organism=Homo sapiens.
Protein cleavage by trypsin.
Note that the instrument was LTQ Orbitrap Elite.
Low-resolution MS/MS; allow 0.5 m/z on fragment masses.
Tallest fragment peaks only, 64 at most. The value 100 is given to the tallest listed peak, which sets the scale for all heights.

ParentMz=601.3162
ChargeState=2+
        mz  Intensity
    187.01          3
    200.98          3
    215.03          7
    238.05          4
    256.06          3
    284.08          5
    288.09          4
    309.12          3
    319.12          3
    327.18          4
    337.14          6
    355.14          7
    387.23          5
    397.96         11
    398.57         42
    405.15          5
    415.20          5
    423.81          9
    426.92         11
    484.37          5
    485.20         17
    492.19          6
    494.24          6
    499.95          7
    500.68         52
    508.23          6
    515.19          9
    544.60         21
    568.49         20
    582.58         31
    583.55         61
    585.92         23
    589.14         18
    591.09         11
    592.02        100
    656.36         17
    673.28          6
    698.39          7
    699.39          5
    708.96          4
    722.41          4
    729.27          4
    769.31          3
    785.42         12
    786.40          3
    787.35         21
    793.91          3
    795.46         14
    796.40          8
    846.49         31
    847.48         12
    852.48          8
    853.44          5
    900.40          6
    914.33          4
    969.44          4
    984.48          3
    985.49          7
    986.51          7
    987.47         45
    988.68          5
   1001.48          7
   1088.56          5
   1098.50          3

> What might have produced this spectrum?
LTSLNEEYTK(+4.03)
Confidence: 0.99
Competing matches: none found

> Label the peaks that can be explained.
187.01 a2+
215.03 b2+
284.08 b3-H2O+
337.14 y5++
387.23 a4+
485.20 y8-H2O++
494.24 y8++
544.60 y9++ or y4+
592.02 prec-H2O++
656.36 y5-NH3+
673.28 y5+
787.35 y6+ or b7+
900.40 y7+
969.44 y8-H2O+
987.47 y8+
1088.56 y9+

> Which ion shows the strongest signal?
mz=592.02; ion=prec-H2O++; description=the whole peptide after loss of water

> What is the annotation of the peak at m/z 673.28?
For m/z 673.28, the assignment is y5+: the last 5 residues (EEYTK), charge 1+.

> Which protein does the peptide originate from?
DNA mismatch repair protein Msh2 (MSH2, P43246), residues 556 to 565.